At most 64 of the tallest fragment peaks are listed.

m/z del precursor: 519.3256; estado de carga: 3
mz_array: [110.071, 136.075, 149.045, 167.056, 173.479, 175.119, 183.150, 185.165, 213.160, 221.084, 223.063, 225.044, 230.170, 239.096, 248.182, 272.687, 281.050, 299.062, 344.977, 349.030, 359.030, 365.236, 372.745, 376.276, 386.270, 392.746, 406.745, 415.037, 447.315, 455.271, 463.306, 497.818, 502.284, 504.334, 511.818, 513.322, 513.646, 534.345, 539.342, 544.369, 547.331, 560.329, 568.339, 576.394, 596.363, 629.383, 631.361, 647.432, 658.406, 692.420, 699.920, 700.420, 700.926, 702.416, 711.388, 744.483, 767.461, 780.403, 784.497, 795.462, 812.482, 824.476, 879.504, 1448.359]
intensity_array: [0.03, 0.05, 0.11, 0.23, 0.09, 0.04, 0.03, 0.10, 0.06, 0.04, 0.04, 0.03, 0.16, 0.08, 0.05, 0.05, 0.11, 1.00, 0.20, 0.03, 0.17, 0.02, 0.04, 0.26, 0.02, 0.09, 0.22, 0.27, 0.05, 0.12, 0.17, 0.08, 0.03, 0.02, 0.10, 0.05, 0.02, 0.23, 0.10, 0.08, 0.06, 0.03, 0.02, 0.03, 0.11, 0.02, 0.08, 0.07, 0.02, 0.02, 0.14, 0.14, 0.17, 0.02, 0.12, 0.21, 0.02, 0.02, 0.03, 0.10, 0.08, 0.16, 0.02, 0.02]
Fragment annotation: 376.276 -> y1, 463.306 -> y2, 534.345 -> y3, 647.432 -> y4, 744.483 -> y5, 372.745 -> y5++, 386.270 -> b1, 812.482 -> b5, 406.745 -> b5++, 455.271 -> b6++, 511.818 -> b7++, 547.331 -> b8++, 795.462 -> b5-NH3, 513.322 -> prec-H2O+++, 513.646 -> prec-NH3+++, 230.170 -> intact tag
Shortlist:
- [TMT6plex]-RPLSEPLASK[TMT6plex] (confidence 99%)
Mods: a TMT 6/10/11-plex tag on the N-terminus and a TMT 6/10/11-plex tag on K10
Chemical formula: C64[13C]8H124N16[15N]2O19
Theoretical neutral mass: 1554.9499 Da
Precursor error: +3.2 ppm
Backbone bonds with an ion: 6 of 9
From protein: ABC transporter domain-containing protein (CHLRE_01g007000v5, A0A2K3E549)
Species: Chlamydomonas reinhardtii
Order taken from the database: P2-E5

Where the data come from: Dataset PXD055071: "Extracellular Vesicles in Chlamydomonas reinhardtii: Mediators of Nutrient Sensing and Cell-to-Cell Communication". Organism(s): Chlamydomonas reinhardtii. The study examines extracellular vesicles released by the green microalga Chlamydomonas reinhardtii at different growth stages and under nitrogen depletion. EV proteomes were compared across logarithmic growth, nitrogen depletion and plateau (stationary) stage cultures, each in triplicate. Experimental condition: material: extracellular vesicles from culture medium. Proteins were subjected to digestion with trypsin. These are HCD spectra acquired on Orbitrap Fusion.